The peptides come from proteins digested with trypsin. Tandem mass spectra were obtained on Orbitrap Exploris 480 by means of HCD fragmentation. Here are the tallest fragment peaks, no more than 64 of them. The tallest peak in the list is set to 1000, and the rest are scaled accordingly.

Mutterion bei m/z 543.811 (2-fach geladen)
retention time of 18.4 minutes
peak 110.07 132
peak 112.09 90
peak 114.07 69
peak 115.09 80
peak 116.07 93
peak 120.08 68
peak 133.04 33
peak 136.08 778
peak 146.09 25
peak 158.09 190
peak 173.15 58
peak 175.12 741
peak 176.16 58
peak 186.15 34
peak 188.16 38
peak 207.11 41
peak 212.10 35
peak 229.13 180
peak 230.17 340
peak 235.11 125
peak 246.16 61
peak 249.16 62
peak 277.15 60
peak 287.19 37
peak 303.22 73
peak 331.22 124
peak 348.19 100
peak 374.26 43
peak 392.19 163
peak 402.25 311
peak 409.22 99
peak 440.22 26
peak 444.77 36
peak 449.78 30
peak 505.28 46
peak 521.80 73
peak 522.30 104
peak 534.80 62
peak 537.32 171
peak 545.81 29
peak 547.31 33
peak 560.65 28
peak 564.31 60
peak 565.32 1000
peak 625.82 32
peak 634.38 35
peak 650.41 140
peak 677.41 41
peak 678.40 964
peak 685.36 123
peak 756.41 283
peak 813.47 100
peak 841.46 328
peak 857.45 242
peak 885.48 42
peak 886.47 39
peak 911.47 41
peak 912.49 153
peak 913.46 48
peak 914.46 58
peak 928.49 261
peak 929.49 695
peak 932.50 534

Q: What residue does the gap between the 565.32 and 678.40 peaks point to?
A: Between the peaks lies a gap of 113.08, matching leucine or isoleucine (L/I), for which the residue mass is 113.08.

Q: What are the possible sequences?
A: (tmt)-TAYLYAR - 99%

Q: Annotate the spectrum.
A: 175.12 is y1, 246.16 is y2, 409.22 is y3, 522.30 is y4, 685.36 is y5, 756.41 is y6, 331.22 is b1, 402.25 is b2, 565.32 is b3, 678.40 is b4, 841.46 is b5, 912.49 is b6, 158.09 is y1-NH3, 229.13 is y2-NH3, 392.19 is y3-NH3, 505.28 is y4-NH3, 547.31 is b3-H2O, 303.22 is a1, 374.26 is a2, 537.32 is a3, 650.41 is a4, 813.47 is a5, 534.80 is precursor-H2O 2+, 207.11 is internal-AY-CO, 235.11 is internal-AY, 249.16 is internal-YL-CO, 277.15 is internal-YL, 348.19 is internal-AYL, 112.09 is R-NH3 immonium, 136.08 is Y immonium, 230.17 is cleaved tag

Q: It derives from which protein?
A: Opticin (OPTC, Q9UBM4), residues 155 to 161.